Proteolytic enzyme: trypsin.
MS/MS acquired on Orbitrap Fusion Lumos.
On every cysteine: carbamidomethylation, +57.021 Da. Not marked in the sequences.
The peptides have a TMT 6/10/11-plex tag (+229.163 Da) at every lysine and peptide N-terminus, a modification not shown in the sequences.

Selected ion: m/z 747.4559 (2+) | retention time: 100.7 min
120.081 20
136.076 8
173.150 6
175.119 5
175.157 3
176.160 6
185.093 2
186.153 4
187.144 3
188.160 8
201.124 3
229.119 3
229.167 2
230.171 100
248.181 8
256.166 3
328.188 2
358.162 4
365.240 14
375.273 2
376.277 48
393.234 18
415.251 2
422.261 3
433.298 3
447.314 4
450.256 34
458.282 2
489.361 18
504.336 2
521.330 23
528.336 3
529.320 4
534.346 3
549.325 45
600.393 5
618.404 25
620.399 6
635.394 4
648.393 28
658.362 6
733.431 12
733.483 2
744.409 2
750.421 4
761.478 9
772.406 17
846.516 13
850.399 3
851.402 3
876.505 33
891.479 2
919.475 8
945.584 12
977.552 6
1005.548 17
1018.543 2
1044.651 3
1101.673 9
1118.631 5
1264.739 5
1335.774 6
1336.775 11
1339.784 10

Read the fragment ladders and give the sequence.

Precursor at m/z 747.4559 and 2+, hence neutral mass 1492.897 Da.

y series read C-terminus first; origin at water plus a proton (19.018):
y1 376.277: +357.259 = K(+229.16)
y2 489.361: +113.084 = L/I
y3 618.404: +129.043 = E
y4 733.431: +115.027 = D
y5 846.516: +113.085 = L/I
y6 945.584: +99.068 = V
y7 1044.651: +99.067 = V
y8 1101.673: +57.022 = G
Whole peptide (MH+) minus the last y ion: 392.23 = Y with the terminal +229.16

The b ions, taken from the N-terminus, build up from a proton (1.007):
b1 393.234: +392.227 = Y with the terminal +229.16
b2 450.256: +57.022 = G
b3 549.325: +99.069 = V
b4 648.393: +99.068 = V
b5 761.478: +113.085 = L/I
b6 876.505: +115.027 = D
b7 1005.548: +129.043 = E
b8 1118.631: +113.083 = L/I
Final b -> MH+ less water: 357.26 = K(+229.16)

Match: YGVVLDEIK, calculated mass 1492.891 Da. These steps cannot tell L from I.

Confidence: 99%
Annotation: 136.076: Y immonium, 201.124: LD-CO internal, 229.119: LD internal, 230.171: tag ion, 256.166: GVV internal, 328.188: VLD internal, 358.162: LDE internal, 365.240: a1, 376.277: y1, 393.234: b1, 415.251: y5-NH3 2+, 422.261: a2, 450.256: b2, 489.361: y2, 521.330: a3, 549.325: b3, 600.393: y3-H2O, 618.404: y3, 620.399: a4, 648.393: b4, 733.431: y4, 733.483: a5, 761.478: b5, 846.516: y5, 876.505: b6, 945.584: y6, 977.552: a7, 1005.548: b7, 1044.651: y7, 1101.673: y8, 1118.631: b8